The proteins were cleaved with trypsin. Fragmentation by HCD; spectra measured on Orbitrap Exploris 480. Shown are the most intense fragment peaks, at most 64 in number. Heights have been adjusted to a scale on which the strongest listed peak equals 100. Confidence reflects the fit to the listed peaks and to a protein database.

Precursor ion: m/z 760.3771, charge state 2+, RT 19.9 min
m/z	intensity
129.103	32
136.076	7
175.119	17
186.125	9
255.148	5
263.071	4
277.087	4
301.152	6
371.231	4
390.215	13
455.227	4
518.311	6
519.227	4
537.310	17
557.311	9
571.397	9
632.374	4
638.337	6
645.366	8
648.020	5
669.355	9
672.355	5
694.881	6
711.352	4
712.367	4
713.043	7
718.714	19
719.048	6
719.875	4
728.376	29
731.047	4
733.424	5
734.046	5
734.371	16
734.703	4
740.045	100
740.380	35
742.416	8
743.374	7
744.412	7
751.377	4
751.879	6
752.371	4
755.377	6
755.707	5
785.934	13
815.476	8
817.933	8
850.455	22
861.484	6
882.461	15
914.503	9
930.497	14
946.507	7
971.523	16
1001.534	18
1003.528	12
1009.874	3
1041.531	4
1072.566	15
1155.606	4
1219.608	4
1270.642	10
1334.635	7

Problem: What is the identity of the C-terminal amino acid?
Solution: Arginine (R).

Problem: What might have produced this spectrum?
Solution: GKDM(+15.99)AADEDLALVR
Probability: 99%
Lower-ranked matches: n/a

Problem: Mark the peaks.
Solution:
175.119  y1
571.397  y5
815.476  y7
930.497  y8
1001.534  y9
1072.566  y10
1219.608  y11
1334.635  y12
186.125  b2
301.152  b3
519.227  b5
1155.606  y11-CH4SO
1270.642  y12-CH4SO
455.227  b5-CH4SO
728.376  precursor-CH4SO++
751.377  precursor-H2O++
751.879  precursor-H2O++ isotope

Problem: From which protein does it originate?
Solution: Methyl-accepting chemotaxis sensory transducer with Cache sensor (SAMN02745219_02457, A0A1M6IZA0, Desulfofundulus thermosubterraneus), residues 128 to 141.